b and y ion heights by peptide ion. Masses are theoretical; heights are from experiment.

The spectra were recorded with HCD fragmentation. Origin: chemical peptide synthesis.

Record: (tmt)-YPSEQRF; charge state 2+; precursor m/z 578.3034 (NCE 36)
166.086	14	y_1
322.187	4	y_2
393.234	84	b_1
450.246	57	y_3
490.286	5	b_2
495.764	11	b_6++
577.318	26	b_3
666.321	7	y_5
706.361	68	b_4
763.373	100	y_6
834.419	21	b_5

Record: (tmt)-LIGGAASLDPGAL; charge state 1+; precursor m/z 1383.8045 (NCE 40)
343.254	100	b_1
357.213	8	y_4
456.338	28	b_2
513.360	23	b_3
570.381	38	b_4
641.418	38	b_5
712.456	18	b_6
799.488	13	b_7
1027.599	6	b_9

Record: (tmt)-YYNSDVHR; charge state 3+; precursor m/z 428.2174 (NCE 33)
156.593	28	y_2++
175.119	81	y_1
206.127	39	y_3++
312.178	93	y_2
393.234	100	b_1
411.246	75	y_3
526.273	31	y_4
556.297	96	b_2
613.305	34	y_5
670.340	49	b_3
727.348	19	y_6
872.399	27	b_5

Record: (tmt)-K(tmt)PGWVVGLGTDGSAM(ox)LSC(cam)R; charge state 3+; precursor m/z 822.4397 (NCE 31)
175.119	14	y_1
294.218	12	b_1++
335.150	4	y_2
371.255	3	b_3++
422.182	10	y_3
464.294	37	b_4++
513.829	92	b_5++
535.266	6	y_4
563.363	89	b_6++
585.748	4	y_11++
587.428	27	b_1
591.874	100	b_7++
648.416	76	b_8++
670.800	6	y_13++
676.926	39	b_9++
682.301	6	y_5
720.334	3	y_14++
727.450	22	b_10++
753.338	8	y_6
784.964	47	b_11++
813.474	23	b_12++
840.370	6	y_7
856.990	12	b_13++
892.509	12	b_14++
897.392	31	y_8
927.582	7	b_4
939.945	5	y_18++
966.027	7	b_15++
1012.419	18	y_9
1022.569	7	b_16++
1026.650	15	b_5
1113.466	14	y_10
1125.719	15	b_6
1146.100	6	b_18++
1170.488	48	y_11
1182.740	7	b_7
1283.572	9	y_12
1295.824	3	b_8
1340.593	29	y_13
1439.662	16	y_14

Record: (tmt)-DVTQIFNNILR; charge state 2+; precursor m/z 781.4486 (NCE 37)
175.119	73	y_1
288.203	12	y_2
345.197	100	b_1
401.287	7	y_3
444.266	33	b_2
445.266	3	y_7++
515.330	8	y_4
545.313	24	b_3
629.373	12	y_5
673.372	65	b_4
776.441	19	y_6
786.456	51	b_5
889.525	14	y_7
933.524	15	b_6
1017.584	12	y_8
1047.567	10	b_7
1118.632	25	y_9
1161.610	15	b_8
1217.700	28	y_10
1274.694	5	b_9
1387.778	7	b_10

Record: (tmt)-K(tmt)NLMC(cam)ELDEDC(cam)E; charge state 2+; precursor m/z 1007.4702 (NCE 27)
308.091	15	y_2
423.118	5	y_3
552.161	2	y_4
587.428	9	b_1
617.838	29	b_6++
667.188	3	y_5
674.380	26	b_7++
701.471	4	b_2
731.894	95	b_8++
780.272	4	y_6
796.415	34	b_9++
814.555	7	b_3
853.928	100	b_10++
909.314	2	y_7
933.944	28	b_11++
945.596	11	b_4
1069.345	2	y_8
1105.626	4	b_5
1234.669	8	b_6
1347.753	6	b_7
1462.780	5	b_8
1591.822	3	b_9
1706.849	2	b_10

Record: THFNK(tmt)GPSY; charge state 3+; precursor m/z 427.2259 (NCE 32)
182.081	62	y_1
239.114	100	b_2
250.616	5	b_4++
269.113	12	y_2
366.166	8	y_3
386.182	21	b_3
429.245	31	b_5++
457.756	83	b_6++
500.225	9	b_4
506.282	5	b_7++
549.798	5	b_8++

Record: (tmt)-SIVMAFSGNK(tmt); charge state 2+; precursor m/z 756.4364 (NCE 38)
317.202	92	b_1
376.276	67	y_1
430.286	96	b_2
490.319	18	y_2
529.355	100	b_3
547.340	36	y_3
634.372	55	y_4
660.395	65	b_4
731.432	63	b_5
781.441	51	y_5
852.478	49	y_6
878.501	22	b_6
965.533	13	b_7
983.518	42	y_7
1022.554	5	b_8
1082.587	32	y_8
1136.597	8	b_9
1195.671	11	y_9

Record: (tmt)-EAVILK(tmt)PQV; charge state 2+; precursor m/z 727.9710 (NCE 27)
343.198	23	y_3
359.213	18	b_1
430.250	12	b_2
529.318	21	b_3
556.876	100	b_6++
642.402	18	b_4
669.431	22	b_8++
700.456	15	y_4
755.486	13	b_5
813.540	13	y_5
926.624	11	y_6
1025.692	5	y_7
1096.729	6	y_8
1112.744	11	b_6

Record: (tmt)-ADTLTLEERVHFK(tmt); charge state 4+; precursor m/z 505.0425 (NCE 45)
301.207	18	b_1
330.705	9	y_3++
376.276	45	y_1
380.239	2	y_4++
416.234	100	b_2
458.290	7	y_5++
517.282	71	b_3
522.811	13	y_6++
523.344	33	y_2
587.333	17	y_7++
629.846	3	b_9++
630.366	20	b_4
643.875	10	y_8++
660.403	16	y_3
694.398	7	y_9++
731.414	5	b_5
759.471	7	y_4
844.498	1	b_6
973.540	1	b_7

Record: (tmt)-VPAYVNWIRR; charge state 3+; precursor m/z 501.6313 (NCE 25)
175.119	70	y_1
315.695	8	y_4++
329.239	39	b_1
331.220	7	y_2
372.717	17	y_5++
422.251	6	y_6++
444.304	16	y_3
497.328	50	b_3
587.828	93	y_9++
630.383	14	y_4
660.392	83	b_4
664.887	100	b_9++
744.426	19	y_5
759.460	26	b_5
873.503	26	b_6